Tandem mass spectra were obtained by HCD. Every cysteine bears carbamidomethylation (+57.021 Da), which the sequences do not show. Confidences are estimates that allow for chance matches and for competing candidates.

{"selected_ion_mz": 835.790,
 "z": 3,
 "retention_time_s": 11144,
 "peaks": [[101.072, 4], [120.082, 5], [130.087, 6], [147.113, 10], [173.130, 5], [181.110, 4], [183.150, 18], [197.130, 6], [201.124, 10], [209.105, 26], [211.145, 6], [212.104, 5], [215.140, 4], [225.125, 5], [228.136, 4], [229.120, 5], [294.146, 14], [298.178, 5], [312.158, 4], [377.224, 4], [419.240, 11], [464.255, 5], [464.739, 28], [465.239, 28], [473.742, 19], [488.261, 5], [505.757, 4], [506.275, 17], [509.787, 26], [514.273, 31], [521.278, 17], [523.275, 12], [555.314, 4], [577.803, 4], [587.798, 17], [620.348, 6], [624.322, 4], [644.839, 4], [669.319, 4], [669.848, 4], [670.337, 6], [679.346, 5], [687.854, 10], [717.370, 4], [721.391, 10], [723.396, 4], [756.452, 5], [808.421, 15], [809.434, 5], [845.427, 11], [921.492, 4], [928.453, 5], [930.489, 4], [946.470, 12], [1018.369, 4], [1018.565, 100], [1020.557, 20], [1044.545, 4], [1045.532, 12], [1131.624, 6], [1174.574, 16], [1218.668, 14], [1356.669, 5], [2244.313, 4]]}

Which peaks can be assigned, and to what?
1018.565 is y10, 514.273 is b10-H2O++, 464.739 is b9-H2O++, 465.239 is b9-H2O++ M+1, 209.105 is b2, 509.787 is y10++, 473.742 is b9++, 183.150 is internal-PL-CO, 506.275 is b5, 587.798 is b11++, 521.278 is y5, 1174.574 is b11, 808.421 is y8, 1218.668 is y12, 1045.532 is b10, 523.275 is b10++, 946.470 is b9, 845.427 is b8, 419.240 is b4, 687.854 is b13++, 201.124 is internal-LS, 147.113 is y1, 721.391 is y7, 130.087 is y1-NH3, 1131.624 is y11, 620.348 is y6, 211.145 is internal-PL, 212.104 is internal-PN, 173.130 is internal-LS-CO, 488.261 is b5-H2O, 928.453 is b9-H2O, 298.178 is internal-PLS, 679.346 is b13-NH3++, 229.120 is internal-VE, 464.255 is y4, 1356.669 is b13-H2O, 181.110 is a2, 669.319 is internal-PNQTVE, 555.314 is internal-PLSTVG, 377.224 is y3, 717.370 is b7, 101.072 is imm Q, 921.492 is y9

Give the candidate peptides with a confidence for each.
  HAPLSPNQTVEISLPLSTVGSVMK: almost certain

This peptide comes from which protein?
AP-1 complex subunit beta-1 (AP1B1, Q10567), residues 782 to 805.

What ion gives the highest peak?
Identity of m/z 1018.565: y10 - the last 10 residues (PLSTVGSVMK), charge 1+.